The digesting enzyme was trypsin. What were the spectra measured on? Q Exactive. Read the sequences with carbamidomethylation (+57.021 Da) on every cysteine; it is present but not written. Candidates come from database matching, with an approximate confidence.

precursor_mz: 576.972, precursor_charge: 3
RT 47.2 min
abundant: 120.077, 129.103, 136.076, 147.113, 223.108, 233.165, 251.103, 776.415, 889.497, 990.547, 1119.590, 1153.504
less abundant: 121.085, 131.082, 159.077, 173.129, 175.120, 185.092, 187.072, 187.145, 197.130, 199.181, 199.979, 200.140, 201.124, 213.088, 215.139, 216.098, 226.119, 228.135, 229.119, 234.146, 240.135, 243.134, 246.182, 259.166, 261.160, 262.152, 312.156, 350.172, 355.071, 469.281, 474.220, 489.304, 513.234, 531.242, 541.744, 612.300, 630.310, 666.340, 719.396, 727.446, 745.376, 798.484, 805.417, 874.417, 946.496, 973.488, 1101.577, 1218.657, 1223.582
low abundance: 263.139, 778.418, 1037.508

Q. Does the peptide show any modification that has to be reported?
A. Modifications to report: none.

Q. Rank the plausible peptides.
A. FLSYVETIGTEKDVK
Estimated confidence: very strong
Close rivals: none close

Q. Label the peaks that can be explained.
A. {"129.103": "y1-H2O", "136.076": "immonium Y", "147.113": "y1", "233.165": "a2", "246.182": "y2", "261.160": "b2", "350.172": "SYV internal", "474.220": "TEKD internal", "489.304": "y4", "719.396": "y6", "776.415": "y7", "889.497": "y8", "990.547": "y9", "1101.577": "y10-H2O", "1119.590": "y10", "1218.657": "y11"}